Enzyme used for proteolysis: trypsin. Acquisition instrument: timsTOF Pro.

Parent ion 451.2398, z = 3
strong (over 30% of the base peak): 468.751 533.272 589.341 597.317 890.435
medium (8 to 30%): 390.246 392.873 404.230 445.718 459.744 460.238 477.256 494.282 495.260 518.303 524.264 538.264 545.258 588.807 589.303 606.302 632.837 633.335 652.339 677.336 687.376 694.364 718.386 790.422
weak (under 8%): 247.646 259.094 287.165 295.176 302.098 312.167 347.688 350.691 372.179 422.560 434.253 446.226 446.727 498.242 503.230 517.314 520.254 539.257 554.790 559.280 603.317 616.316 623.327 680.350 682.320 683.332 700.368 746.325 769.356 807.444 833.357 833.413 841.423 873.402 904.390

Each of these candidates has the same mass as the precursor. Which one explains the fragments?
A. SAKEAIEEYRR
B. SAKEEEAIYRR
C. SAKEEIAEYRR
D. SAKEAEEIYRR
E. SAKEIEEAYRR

C (SAKEEIAEYRR). The b and y ion matches total 9 for A, 10 for B, 14 for C, 7 for D and 9 for E.

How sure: 99%
Peak assignments: 247.646 -> y(3)^2+; 259.094 -> EE internal; 312.167 -> y(4)^2+; 347.688 -> y(5)^2+; 372.179 -> EEI internal; 404.230 -> y(6)^2+; 459.744 -> y(7)-H2O^2+; 460.238 -> y(7)-NH3^2+; 468.751 -> y(7)^2+; 477.256 -> y(3)-NH3; 494.282 -> y(3); 520.254 -> AEYR internal; 524.264 -> y(8)-H2O^2+; 533.272 -> y(8)^2+; 545.258 -> b(5); 588.807 -> y(9)-NH3^2+; 589.303 -> b(10)^2+; 597.317 -> y(9)^2+; 606.302 -> y(4)-NH3; 623.327 -> y(4); 632.837 -> y(10)^2+; 677.336 -> y(5)-NH3; 694.364 -> y(5); 790.422 -> y(6)-NH3; 807.444 -> y(6)
Probable second peptide in the scan: YLATASTM[+15.9949]DHAR (3+, m/z 451.55): 498.242 -> y(4); 746.325 -> y(6); 833.357 -> y(7); 904.390 -> y(8)